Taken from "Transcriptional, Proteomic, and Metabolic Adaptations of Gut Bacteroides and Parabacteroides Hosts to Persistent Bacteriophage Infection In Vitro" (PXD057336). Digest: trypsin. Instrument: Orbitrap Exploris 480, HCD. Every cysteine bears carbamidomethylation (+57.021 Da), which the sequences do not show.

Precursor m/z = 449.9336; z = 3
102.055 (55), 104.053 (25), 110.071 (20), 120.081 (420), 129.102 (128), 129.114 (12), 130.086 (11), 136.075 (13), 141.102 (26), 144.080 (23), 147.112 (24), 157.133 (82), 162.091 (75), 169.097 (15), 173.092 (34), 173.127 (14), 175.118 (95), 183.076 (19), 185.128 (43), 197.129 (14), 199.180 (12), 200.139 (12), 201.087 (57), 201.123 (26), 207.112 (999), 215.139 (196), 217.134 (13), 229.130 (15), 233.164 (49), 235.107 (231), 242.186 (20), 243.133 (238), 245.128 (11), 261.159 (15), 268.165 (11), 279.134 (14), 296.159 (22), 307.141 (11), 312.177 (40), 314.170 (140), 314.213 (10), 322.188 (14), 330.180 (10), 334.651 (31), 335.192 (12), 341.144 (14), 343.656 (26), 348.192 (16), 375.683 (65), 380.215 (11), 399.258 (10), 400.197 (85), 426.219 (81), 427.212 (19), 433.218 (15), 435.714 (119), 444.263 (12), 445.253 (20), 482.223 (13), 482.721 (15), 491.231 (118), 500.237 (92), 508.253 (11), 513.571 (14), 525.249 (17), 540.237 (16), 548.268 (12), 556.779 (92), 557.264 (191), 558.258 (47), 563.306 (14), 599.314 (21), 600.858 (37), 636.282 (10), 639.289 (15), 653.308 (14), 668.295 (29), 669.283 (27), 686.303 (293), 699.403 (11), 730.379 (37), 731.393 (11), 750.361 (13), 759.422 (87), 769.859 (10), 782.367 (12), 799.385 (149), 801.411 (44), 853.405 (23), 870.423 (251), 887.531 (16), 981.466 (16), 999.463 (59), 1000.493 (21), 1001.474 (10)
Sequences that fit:
#1 FSLLKPVIDTSK (prob. 99%)
Elemental formula: C63H106N14O18
Measured neutral mass: 1346.779 Da
Order not fixed by the main ion series: P6-V7, I8-D9, T10-S11
Matched peaks: 147.11 -> y1 +K, 335.19 -> y3 +TS, 563.31 -> y5 +ID, 759.42 -> y7 +PV, 380.22 -> y7++, 444.26 -> y8++ +K, 600.86 -> y11++ +SLL, 235.11 -> b2 +FS, 348.19 -> b3 +L, 129.10 -> y1-H2O, 130.09 -> y1-NH3, 330.18 -> b3-H2O, 207.11 -> a2, 120.08 -> imm(F)
Looks chimeric with: SFLEALEMNHR/3 at m/z 449.55, with 175.12 -> y1, 312.18 -> y2, 426.22 -> y3, 548.27 -> b5, 557.26 -> y4, 686.30 -> y5, 799.39 -> y6, 870.42 -> y7, 999.46 -> y8